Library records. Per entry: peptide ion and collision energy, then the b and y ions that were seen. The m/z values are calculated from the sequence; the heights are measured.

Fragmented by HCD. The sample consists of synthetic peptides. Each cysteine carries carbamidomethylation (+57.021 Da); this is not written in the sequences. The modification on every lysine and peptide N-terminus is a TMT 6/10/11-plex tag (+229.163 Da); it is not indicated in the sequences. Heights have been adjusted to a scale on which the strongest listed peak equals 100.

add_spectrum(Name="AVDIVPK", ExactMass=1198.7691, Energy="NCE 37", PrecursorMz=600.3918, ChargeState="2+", productMz=np.array([301.207, 376.276, 400.276, 473.328, 515.303, 572.397, 628.387, 685.481, 727.455, 800.508, 899.576]), height=np.array([25, 9, 17, 100, 58, 15, 34, 13, 48, 10, 6]), annotation=["b1", "y1", "b2", "y2", "b3", "y3", "b4", "y4", "b5", "y5", "y6"])

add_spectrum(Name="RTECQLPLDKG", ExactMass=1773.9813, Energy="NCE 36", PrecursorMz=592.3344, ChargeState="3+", productMz=np.array([308.684, 379.734, 386.271, 388.700, 433.297, 452.729, 509.271, 548.324, 557.797, 614.339, 616.362, 661.408, 671.853, 758.461, 776.392, 871.545, 904.451, 1017.535, 1227.672, 1342.699]), height=np.array([5, 14, 1, 7, 37, 61, 25, 30, 7, 3, 4, 26, 14, 100, 4, 6, 25, 14, 1, 3]), annotation=["b3²⁺", "y5²⁺", "b1", "b4²⁺", "y2", "b5²⁺", "b6²⁺", "y3", "b7²⁺", "b8²⁺", "b3", "y4", "b9²⁺", "y5", "b4", "y6", "b5", "b6", "b8", "b9"])

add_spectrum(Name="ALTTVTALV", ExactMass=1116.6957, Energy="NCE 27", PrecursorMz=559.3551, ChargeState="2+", productMz=np.array([118.086, 231.170, 302.207, 403.255, 414.291, 515.339, 616.387, 715.455, 816.503, 817.503, 887.540, 1000.624]), height=np.array([2, 42, 4, 2, 2, 4, 18, 30, 26, 6, 100, 8]), annotation=["y1", "y2", "y3", "y4", "b2", "b3", "b4", "b5", "b6", "y8", "b7", "b8"])

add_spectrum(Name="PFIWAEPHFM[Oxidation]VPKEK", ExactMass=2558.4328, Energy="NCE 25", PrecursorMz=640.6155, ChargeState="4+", productMz=np.array([376.276, 480.318, 497.292, 529.642, 572.657, 587.375, 603.370, 658.362, 676.904, 745.434, 751.379, 773.455, 793.960, 800.913, 844.492, 973.534]), height=np.array([2, 7, 3, 100, 1, 3, 7, 1, 14, 4, 1, 2, 6, 2, 4, 43]), annotation=["y1", "y4²⁺", "y8³⁺", "y9³⁺", "y10³⁺", "b3", "y6²⁺", "y12³⁺", "y7²⁺", "y8²⁺", "b10²⁺", "b4", "y9²⁺", "b11²⁺", "b5", "b6"])

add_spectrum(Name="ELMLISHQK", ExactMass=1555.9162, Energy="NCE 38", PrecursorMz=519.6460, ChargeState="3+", productMz=np.array([321.200, 359.213, 364.716, 376.276, 421.258, 472.297, 477.800, 504.334, 527.302, 591.331, 599.863, 603.337, 641.393, 716.421, 728.425, 829.505, 841.509, 916.538, 954.593]), height=np.array([55, 15, 24, 77, 4, 35, 2, 100, 2, 4, 1, 80, 21, 70, 25, 19, 4, 16, 1]), annotation=["y3²⁺", "b1", "y4²⁺", "y1", "y5²⁺", "b2", "y6²⁺", "y2", "b7²⁺", "b8²⁺", "y8²⁺", "b3", "y3", "b4", "y4", "b5", "y5", "b6", "y6"])

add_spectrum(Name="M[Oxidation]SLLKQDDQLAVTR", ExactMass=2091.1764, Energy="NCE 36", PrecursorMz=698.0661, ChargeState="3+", productMz=np.array([175.119, 276.167, 375.235, 377.206, 446.272, 464.238, 524.335, 559.356, 577.322, 588.365, 645.878, 687.415, 690.406, 701.896, 703.392, 758.438, 767.421, 802.442, 814.980, 823.963, 858.496, 859.482, 909.016, 917.469, 959.540, 1045.527, 1402.785, 1715.985, 1717.956]), height=np.array([66, 16, 7, 9, 14, 3, 10, 9, 7, 5, 12, 100, 3, 16, 22, 16, 24, 64, 59, 10, 52, 33, 3, 17, 5, 21, 5, 10, 7]), annotation=["y1", "y2", "y3", "b1", "y4", "b2", "b5²⁺", "y5", "b3", "b6²⁺", "b7²⁺", "y6", "b4", "y10²⁺", "b8²⁺", "y11²⁺", "b9²⁺", "y7", "y12²⁺", "b10²⁺", "y13²⁺", "b11²⁺", "b12²⁺", "y8", "b13²⁺", "y9", "y10", "y13", "b11"])

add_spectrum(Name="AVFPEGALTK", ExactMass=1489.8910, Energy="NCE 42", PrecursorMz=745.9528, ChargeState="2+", productMz=np.array([301.207, 376.276, 400.276, 477.323, 547.344, 590.407, 661.445, 718.466, 773.440, 830.461, 847.509, 901.498, 944.561, 1014.582, 1091.630, 1190.698]), height=np.array([100, 29, 88, 28, 37, 14, 6, 16, 4, 5, 5, 5, 24, 2, 6, 1]), annotation=["b1", "y1", "b2", "y2", "b3", "y3", "y4", "y5", "b5", "b6", "y6", "b7", "y7", "b8", "y8", "y9"])

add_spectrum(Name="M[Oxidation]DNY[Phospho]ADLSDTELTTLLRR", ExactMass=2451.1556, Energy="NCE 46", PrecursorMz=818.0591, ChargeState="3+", productMz=np.array([175.119, 279.198, 329.722, 331.220, 377.206, 380.245, 436.787, 444.304, 492.233, 501.309, 551.833, 557.388, 606.275, 609.346, 652.862, 658.436, 709.404, 759.484, 849.305, 872.568, 1035.369, 1102.658]), height=np.array([100, 3, 4, 9, 4, 5, 13, 5, 7, 3, 27, 5, 19, 4, 5, 6, 9, 7, 5, 4, 12, 3]), annotation=["y1", "y4²⁺", "y5²⁺", "y2", "b1", "y6²⁺", "y7²⁺", "y3", "b2", "y8²⁺", "y9²⁺", "y4", "b3", "y10²⁺", "y11²⁺", "y5", "y12²⁺", "y6", "b4", "y7", "b6", "y9"])

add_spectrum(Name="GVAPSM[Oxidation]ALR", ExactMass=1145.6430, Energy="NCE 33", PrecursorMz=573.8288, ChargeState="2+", productMz=np.array([175.119, 287.192, 288.203, 359.240, 386.260, 457.297, 641.382, 690.360, 761.397, 788.417, 859.455, 860.466, 972.539]), height=np.array([100, 21, 13, 5, 37, 59, 11, 12, 12, 11, 27, 12, 11]), annotation=["y1", "b1", "y2", "y3", "b2", "b3", "b5", "y6", "y7", "b6", "b7", "y8", "b8"])

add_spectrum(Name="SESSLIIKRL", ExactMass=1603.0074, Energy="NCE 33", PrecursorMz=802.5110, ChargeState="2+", productMz=np.array([288.203, 317.202, 446.245, 533.277, 536.376, 579.892, 620.309, 645.461, 658.913, 733.393, 736.964, 758.545, 846.477, 871.629, 959.561, 984.713, 1071.745, 1158.777, 1287.820, 1316.819]), height=np.array([5, 17, 30, 11, 3, 27, 10, 8, 9, 14, 100, 14, 13, 10, 6, 8, 9, 18, 7, 3]), annotation=["y2", "b1", "b2", "b3", "y7²⁺", "y8²⁺", "b4", "y3", "b8²⁺", "b5", "b9²⁺", "y4", "b6", "y5", "b7", "y6", "y7", "y8", "y9", "b8"])